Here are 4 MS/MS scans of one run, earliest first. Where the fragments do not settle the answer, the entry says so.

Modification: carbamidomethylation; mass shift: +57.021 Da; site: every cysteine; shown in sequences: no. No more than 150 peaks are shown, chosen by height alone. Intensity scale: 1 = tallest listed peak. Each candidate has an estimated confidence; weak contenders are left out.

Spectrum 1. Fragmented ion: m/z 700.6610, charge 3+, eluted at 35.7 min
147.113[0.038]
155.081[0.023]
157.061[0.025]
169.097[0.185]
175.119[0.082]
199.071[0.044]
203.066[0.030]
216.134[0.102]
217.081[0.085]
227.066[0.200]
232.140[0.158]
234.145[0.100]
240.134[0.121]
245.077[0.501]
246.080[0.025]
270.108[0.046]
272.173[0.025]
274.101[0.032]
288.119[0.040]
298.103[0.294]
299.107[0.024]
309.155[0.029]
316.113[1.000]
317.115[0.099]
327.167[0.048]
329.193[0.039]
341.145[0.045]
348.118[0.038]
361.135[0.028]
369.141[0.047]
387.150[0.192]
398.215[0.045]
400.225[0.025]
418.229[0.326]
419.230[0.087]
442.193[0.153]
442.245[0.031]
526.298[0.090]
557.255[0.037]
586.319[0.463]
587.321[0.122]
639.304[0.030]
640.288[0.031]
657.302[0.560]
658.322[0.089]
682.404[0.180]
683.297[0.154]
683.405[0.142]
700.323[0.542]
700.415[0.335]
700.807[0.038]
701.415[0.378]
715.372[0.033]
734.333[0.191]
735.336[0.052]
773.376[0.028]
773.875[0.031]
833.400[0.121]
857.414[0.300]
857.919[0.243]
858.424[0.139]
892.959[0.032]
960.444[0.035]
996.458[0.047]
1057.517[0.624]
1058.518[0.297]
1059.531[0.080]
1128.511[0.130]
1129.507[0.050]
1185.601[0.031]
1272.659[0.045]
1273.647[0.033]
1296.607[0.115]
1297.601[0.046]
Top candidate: (+42.01)-SDAAPAASDSKPSSAEPAPSSK
Est. probability: 85%
Close rivals: none
Peaks accounted for:
m/z 147.113: y1
m/z 169.097: int AP
m/z 203.066: int SD
m/z 216.134: y2-H2O
m/z 217.081: a2
m/z 227.066: b2-H2O
m/z 234.145: y2
m/z 240.134: int AAP
m/z 245.077: b2
m/z 246.080: b2 13C
m/z 274.101: int ASD
m/z 288.119: a3
m/z 298.103: b3-H2O
m/z 299.107: b3-H2O 13C
m/z 316.113: b3
m/z 317.115: b3 13C
m/z 327.167: int PAAS
m/z 361.135: int ASDS
m/z 369.141: b4-H2O
m/z 387.150: b4
m/z 418.229: y4
m/z 419.230: y4 13C
m/z 442.193: int PAASD
m/z 586.319: y6
m/z 587.321: y6 13C
m/z 773.376: y16++
m/z 773.875: y16++ 13C
m/z 857.414: y18++
m/z 857.919: y18++ 13C
m/z 858.424: y18++ 13C2
m/z 1057.517: y11
m/z 1058.518: y11 13C
m/z 1059.531: y11 13C2
m/z 1185.601: y12

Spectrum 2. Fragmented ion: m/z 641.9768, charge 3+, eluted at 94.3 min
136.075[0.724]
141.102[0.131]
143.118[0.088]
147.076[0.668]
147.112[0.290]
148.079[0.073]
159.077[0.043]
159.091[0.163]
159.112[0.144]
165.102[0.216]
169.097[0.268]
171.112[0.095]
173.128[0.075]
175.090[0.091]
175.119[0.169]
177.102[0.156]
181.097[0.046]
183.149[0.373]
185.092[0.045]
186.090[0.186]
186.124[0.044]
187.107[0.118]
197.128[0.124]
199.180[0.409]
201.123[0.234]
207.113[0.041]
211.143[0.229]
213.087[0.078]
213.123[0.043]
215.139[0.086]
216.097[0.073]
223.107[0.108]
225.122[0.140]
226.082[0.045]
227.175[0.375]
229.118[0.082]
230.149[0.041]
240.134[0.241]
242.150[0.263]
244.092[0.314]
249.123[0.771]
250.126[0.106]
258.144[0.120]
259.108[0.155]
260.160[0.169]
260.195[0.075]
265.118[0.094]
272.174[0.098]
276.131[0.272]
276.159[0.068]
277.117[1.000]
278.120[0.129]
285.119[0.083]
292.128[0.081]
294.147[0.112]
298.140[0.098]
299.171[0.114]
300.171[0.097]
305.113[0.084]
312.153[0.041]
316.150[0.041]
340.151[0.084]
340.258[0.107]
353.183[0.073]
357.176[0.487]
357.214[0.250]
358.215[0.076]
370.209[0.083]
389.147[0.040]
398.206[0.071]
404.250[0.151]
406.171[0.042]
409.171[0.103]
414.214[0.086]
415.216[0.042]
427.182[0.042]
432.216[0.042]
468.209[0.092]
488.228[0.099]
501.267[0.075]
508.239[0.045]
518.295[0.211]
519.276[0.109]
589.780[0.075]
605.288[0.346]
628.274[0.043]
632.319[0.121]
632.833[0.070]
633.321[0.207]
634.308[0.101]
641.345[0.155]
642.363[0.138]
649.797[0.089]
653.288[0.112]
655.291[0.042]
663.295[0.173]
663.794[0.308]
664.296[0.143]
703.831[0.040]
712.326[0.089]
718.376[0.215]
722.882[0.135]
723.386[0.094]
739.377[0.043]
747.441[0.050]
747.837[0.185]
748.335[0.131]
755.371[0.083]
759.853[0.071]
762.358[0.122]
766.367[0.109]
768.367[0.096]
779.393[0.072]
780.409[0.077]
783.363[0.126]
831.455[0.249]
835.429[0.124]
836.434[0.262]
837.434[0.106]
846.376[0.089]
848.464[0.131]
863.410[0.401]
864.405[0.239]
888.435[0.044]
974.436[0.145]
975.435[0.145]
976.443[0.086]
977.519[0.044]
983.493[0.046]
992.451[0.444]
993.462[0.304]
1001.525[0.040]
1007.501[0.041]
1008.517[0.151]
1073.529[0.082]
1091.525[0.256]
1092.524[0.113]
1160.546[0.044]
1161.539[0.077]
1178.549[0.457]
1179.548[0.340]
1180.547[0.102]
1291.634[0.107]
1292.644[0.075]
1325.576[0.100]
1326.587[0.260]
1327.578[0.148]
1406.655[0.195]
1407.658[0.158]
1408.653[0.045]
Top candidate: FQ(+0.98)IQDISVETEDNKEK
Est. probability: 60%
Close rivals: FQIQ(+0.98)DISVETEDNKEK - 35%
These differ only in where the modification sits.
Peaks accounted for, taking the likeliest candidate:
m/z 147.112: y1
m/z 249.123: a2
m/z 250.126: a2 13C
m/z 258.144: y2-H2O
m/z 259.108: b2-H2O
m/z 276.159: y2
m/z 277.117: b2
m/z 278.120: b2 13C
m/z 298.140: int DIS-H2O
m/z 316.150: int DIS
m/z 357.176: int IQD
m/z 404.250: y3
m/z 415.216: int DISV
m/z 501.267: y4-NH3
m/z 518.295: y4
m/z 589.780: y10++
m/z 633.321: y5
m/z 703.831: y12++
m/z 762.358: y6
m/z 846.376: y7-NH3
m/z 863.410: y7
m/z 864.405: y7 13C
m/z 974.436: y8-H2O
m/z 975.435: y8-H2O 13C
m/z 976.443: y8-H2O 13C2
m/z 992.451: y8
m/z 993.462: y8 13C
m/z 1091.525: y9
m/z 1092.524: y9 13C
m/z 1160.546: y10-H2O
m/z 1178.549: y10
m/z 1179.548: y10 13C
m/z 1180.547: y10 13C2
m/z 1291.634: y11
m/z 1292.644: y11 13C

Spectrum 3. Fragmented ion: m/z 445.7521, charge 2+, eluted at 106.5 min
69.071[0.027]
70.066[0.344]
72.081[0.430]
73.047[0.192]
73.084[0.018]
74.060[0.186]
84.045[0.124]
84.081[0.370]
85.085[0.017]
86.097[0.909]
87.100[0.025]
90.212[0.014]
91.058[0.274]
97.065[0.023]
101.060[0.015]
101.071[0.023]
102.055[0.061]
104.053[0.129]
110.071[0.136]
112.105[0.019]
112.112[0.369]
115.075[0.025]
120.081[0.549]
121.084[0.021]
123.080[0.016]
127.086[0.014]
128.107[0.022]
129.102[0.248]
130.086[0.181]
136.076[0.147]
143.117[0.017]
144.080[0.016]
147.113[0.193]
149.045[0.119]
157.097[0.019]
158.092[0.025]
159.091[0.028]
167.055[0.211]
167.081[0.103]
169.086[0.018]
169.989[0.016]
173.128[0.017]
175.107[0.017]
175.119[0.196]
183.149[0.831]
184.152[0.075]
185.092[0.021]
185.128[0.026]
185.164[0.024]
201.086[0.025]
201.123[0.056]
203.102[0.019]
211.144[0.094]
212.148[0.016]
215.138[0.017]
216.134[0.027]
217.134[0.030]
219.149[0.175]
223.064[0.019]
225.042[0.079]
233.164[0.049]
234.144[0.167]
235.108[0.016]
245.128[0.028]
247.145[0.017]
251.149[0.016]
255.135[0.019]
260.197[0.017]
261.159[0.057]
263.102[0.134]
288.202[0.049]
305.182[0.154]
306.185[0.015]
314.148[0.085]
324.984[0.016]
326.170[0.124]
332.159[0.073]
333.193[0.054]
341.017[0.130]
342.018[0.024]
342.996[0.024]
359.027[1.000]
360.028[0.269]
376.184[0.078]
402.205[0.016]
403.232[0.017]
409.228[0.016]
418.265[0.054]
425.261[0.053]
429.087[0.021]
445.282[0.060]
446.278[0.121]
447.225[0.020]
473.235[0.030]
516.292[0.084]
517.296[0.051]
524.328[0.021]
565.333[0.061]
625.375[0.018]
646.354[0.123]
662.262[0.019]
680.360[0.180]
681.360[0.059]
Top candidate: (+26.02)-ALDFIASK
Est. probability: 90%
Close rivals: none
Peaks accounted for:
m/z 70.066: a1
m/z 84.081: imm(K-NH3)
m/z 85.085: imm(K-NH3) 13C
m/z 86.097: imm(L/I)
m/z 87.100: imm(L/I) 13C
m/z 120.081: imm(F)
m/z 121.084: imm(F) 13C
m/z 129.102: y1-H2O
m/z 130.086: y1-NH3
m/z 147.113: y1
m/z 183.149: a2
m/z 184.152: a2 13C
m/z 201.123: y4-NH3++
m/z 211.144: b2
m/z 212.148: b2 13C
m/z 216.134: y2-H2O
m/z 234.144: y2
m/z 305.182: y3
m/z 306.185: y3 13C
m/z 326.170: b3
m/z 376.184: int LDF
m/z 418.265: y4
m/z 447.225: int DFIA
m/z 473.235: b4
m/z 565.333: y5
m/z 680.360: y6
m/z 681.360: y6 13C

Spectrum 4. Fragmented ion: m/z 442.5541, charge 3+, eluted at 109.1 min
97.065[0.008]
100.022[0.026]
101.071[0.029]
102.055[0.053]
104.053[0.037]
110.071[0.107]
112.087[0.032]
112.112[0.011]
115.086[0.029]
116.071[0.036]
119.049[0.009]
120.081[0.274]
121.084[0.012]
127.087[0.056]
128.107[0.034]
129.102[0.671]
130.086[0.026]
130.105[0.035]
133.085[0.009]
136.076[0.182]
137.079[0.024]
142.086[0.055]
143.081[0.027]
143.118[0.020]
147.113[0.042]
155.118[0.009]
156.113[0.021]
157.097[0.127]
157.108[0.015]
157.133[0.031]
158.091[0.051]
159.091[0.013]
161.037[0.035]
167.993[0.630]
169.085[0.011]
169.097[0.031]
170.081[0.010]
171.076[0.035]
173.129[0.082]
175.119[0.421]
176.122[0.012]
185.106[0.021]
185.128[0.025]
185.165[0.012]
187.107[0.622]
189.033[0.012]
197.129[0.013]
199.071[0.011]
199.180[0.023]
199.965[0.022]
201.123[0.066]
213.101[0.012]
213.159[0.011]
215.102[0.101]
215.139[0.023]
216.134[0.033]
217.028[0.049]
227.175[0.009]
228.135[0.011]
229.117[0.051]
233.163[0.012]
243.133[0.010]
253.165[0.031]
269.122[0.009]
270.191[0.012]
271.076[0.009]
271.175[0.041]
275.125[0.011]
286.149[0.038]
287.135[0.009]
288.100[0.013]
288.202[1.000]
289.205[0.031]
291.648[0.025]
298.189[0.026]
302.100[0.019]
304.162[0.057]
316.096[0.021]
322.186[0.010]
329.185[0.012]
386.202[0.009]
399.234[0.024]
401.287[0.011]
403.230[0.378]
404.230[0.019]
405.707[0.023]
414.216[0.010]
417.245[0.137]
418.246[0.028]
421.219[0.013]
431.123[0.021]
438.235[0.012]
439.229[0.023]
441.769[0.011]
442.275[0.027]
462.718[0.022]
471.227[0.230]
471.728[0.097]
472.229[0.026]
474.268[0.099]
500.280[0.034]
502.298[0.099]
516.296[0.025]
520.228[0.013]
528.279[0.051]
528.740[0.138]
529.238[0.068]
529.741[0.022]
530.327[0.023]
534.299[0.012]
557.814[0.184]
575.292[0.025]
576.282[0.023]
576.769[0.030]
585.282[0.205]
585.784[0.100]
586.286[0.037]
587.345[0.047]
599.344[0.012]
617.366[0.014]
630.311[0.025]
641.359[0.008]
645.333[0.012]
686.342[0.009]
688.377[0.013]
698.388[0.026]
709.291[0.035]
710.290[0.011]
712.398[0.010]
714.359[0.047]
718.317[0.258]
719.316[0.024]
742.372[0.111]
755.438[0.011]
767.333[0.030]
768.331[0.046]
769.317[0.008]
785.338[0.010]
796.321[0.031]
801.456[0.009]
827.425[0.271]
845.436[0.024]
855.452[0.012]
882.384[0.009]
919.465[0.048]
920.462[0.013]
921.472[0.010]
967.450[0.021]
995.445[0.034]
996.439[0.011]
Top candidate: GVIDMGNSLIER and a sodium ion in place of a proton (+21.982 Da), position not fixed by the fragments
Est. probability: 90%
Close rivals: none
Peaks accounted for:
m/z 102.055: imm(E)
m/z 104.053: imm(M)
m/z 112.087: imm(R-NH3)
m/z 129.102: a2
m/z 130.105: a2 13C
m/z 157.097: b2
m/z 157.108: y1-H2O
m/z 158.091: y1-NH3
m/z 175.119: y1
m/z 176.122: y1 13C
m/z 286.149: y2-H2O
m/z 287.135: y2-NH3
m/z 304.162: y2
m/z 386.202: y7-NH3++
m/z 399.234: y3-H2O
m/z 417.245: y3
m/z 418.246: y3 13C
m/z 528.740: y9++
m/z 529.238: y9++ 13C
m/z 529.741: y9++ 13C2
m/z 530.327: y4
m/z 576.282: y10-H2O++
m/z 576.769: y10-NH3++
m/z 585.282: y10++
m/z 585.784: y10++ 13C
m/z 586.286: y10++ 13C2
m/z 599.344: y5-H2O
m/z 617.366: y5
m/z 709.291: b7
m/z 710.290: b7 13C
m/z 768.331: a8
m/z 796.321: b8
m/z 919.465: y8
m/z 920.462: y8 13C
m/z 921.472: y8 13C2

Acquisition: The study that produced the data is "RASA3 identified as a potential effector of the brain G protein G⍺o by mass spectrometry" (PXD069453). Sample: Mus musculus. Protein digestion was performed with trypsin. Acquired on Q Exactive Plus.